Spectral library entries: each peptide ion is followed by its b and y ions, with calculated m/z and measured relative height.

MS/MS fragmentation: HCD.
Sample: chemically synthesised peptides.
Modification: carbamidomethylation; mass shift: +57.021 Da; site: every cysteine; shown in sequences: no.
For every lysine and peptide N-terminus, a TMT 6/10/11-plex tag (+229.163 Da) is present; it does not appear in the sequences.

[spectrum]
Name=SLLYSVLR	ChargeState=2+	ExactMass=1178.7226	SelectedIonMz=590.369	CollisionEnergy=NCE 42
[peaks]
(175.119,10000) y1
(288.203,800) y2
(317.202,2900) b1
(387.271,400) y3
(430.286,3701) b2
(474.303,700) y4
(543.370,6401) b3
(637.367,1200) y5
(706.434,3601) b4
(750.451,1300) y6
(793.466,5098) b5
(863.535,1000) y7
(892.534,1100) b6

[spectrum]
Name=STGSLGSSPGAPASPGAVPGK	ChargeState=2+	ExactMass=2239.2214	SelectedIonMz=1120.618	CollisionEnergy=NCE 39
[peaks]
(317.202,600) b1
(376.276,1400) y1
(418.250,400) b2
(433.297,400) y2
(475.271,500) b3
(530.350,10000) y3
(562.303,1600) b4
(629.418,900) y4
(675.387,1000) b5
(700.456,200) y5
(732.409,900) b6
(757.477,100) y6
(819.441,1100) b7
(854.530,1300) y7
(906.473,1500) b8
(941.562,300) y8
(1060.547,700) b10
(1109.652,500) y10
(1131.584,1200) b11
(1299.674,200) b13
(1334.763,200) y13
(1386.706,200) b14

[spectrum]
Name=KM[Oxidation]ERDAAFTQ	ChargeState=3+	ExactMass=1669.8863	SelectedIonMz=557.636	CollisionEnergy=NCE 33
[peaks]
(147.076,10000) y1
(248.124,5835) y2
(567.821,1666) b5++
(638.858,3333) b7++
(712.392,5835) b8++
(762.916,4167) b9++

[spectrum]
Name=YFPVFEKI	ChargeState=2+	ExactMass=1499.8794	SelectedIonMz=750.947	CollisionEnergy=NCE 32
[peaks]
(393.234,10000) b1
(481.300,200) y6++
(489.360,3000) y2
(540.302,9302) b2
(554.834,700) y7++
(618.402,1500) y3
(637.355,400) b3
(685.400,2400) b7++
(736.423,1300) b4
(765.471,2800) y4
(864.539,800) y5
(883.492,800) b5
(961.592,7998) y6
(1012.534,1100) b6
(1108.660,3401) y7

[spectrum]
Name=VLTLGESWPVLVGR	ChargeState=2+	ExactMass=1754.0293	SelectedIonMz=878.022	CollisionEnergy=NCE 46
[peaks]
(175.119,4099) y1
(232.140,1801) y2
(329.239,10000) b1
(331.209,1400) y3
(442.323,5000) b2
(444.293,1400) y4
(543.370,4199) b3
(640.414,2700) y6
(656.454,1899) b4
(713.476,2000) b5
(826.493,900) y7
(842.518,3000) b6
(913.525,1500) y8
(929.551,2700) b7
(1042.568,200) y9
(1099.589,900) y10
(1115.630,300) b8
(1212.683,500) b9
(1313.721,500) y12
(1426.805,500) y13

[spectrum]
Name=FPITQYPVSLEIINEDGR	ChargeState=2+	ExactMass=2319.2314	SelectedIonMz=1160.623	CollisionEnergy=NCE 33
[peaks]
(175.119,1000) y1
(232.140,5498) y2
(347.167,900) y3
(377.239,10000) b1
(474.291,900) b2
(476.210,300) y4
(587.375,1899) b3
(590.253,800) y5
(688.423,1600) b4
(703.337,700) y6
(816.482,3000) b5
(945.464,500) y8
(972.507,500) y17++
(979.545,3101) b6
(1058.548,400) y9
(1145.580,1100) y10
(1175.666,500) b8
(1244.648,400) y11
(1262.698,300) b9
(1341.701,5698) y12
(1375.782,200) b10
(1504.764,1899) y13
(1617.909,200) b12
(1632.823,300) y14
(1733.870,600) y15
(1944.007,1200) y17